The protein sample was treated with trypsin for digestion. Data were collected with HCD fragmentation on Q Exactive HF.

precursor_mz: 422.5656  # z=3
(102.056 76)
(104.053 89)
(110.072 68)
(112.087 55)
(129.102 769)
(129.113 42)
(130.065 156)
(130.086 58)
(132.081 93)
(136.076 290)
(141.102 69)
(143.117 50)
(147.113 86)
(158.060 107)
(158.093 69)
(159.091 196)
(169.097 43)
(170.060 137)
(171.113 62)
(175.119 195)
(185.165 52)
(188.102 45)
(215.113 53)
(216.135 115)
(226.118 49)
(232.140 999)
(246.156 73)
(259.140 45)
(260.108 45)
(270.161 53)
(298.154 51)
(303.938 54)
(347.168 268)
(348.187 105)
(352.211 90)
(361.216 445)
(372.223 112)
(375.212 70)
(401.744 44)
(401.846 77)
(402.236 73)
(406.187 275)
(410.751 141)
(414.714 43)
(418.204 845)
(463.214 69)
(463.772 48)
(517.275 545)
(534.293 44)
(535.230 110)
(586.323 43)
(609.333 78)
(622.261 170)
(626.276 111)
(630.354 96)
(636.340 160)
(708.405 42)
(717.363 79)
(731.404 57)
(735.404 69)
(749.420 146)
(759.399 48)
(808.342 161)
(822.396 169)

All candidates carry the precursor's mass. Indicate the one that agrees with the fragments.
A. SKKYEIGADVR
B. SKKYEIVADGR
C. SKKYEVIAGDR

Answer: B, SKKYEIVADGR.

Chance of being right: 99%
Matched peaks: immonium E = 102.056, immonium R-NH3 = 112.087, immonium R = 129.113, immonium Y = 136.076, VA-CO internal = 143.117, y1-NH3 = 158.093, VA internal = 171.113, y1 = 175.119, y2-NH3 = 215.113, b2 = 216.135, y2 = 232.140, y5++ = 259.140, y3 = 347.168, b6++ = 375.212, y4 = 418.204, y5 = 517.275, KYEI internal = 534.293, y6 = 630.354, b5 = 636.340, b6-H2O = 731.404, b6 = 749.420, y7 = 759.399
Probable co-eluting peptide: WKKPVYDGGSK/3 at m/z 422.23, with y1 = 147.113, y4 = 348.187, y5 = 463.214, y6 = 626.276, y8 = 822.396